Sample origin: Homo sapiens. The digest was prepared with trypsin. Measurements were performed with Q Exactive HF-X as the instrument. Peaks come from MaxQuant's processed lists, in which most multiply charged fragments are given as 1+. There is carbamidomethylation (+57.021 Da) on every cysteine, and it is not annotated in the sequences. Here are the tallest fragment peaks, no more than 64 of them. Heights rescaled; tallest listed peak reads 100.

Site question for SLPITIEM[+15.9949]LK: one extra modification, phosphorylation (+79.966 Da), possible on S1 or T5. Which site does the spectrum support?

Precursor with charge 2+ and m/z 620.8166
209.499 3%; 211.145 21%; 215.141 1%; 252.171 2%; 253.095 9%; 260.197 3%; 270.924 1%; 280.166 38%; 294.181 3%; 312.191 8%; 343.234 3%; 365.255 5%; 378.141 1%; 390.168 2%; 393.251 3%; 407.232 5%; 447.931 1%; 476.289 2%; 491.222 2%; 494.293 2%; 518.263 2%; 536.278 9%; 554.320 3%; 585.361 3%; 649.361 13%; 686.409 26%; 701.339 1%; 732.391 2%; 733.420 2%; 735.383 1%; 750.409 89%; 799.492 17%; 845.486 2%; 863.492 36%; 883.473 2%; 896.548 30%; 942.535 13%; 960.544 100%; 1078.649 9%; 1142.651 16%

Site: S1. Peptide: S[+79.9663]LPITIEM[+15.9949]LK. The modification must be on S1, not on T5, to fit y6 at 750.409, y7 at 863.492 and y8 at 960.544.

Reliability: 99%
Matched peaks: 260.197: y2, 407.232: y3, 536.278: y4, 649.361: y5, 750.409: y6, 863.492: y7, 960.544: y8, 378.141: b3, 491.222: b4, 343.234: y3-CH4SO, 518.263: y4-H2O, 585.361: y5-CH4SO, 686.409: y6-CH4SO, 732.391: y6-H2O, 799.492: y7-CH4SO, 845.486: y7-H2O, 896.548: y8-CH4SO, 942.535: y8-H2O, 280.166: b3-H3PO4, 393.251: b4-H3PO4, 494.293: b5-H3PO4, 253.095: a2, 211.145: LP internal, 215.141: IT internal, 294.181: PIT-H2O internal, 312.191: PIT internal, 390.168: IEM[+15.9949] internal, 554.320: PITIE internal